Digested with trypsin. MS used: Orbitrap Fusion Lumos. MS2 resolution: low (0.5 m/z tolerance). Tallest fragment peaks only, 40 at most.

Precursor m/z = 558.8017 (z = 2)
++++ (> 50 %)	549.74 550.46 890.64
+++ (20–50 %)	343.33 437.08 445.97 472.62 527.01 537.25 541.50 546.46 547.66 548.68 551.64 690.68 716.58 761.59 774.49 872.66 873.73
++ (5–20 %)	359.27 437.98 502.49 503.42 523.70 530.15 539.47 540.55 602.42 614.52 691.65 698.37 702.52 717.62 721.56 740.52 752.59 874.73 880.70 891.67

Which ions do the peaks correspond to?
549.74 precursor-H2O++; 890.64 y8; 445.97 y8++; 343.33 y3; 774.49 b7; 761.59 y7; 502.49 y9++; 891.67 y8 isotope; 614.52 y6; 539.47 y5-H2O

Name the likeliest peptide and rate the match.
LLEM(ox)GDVPVK - 98%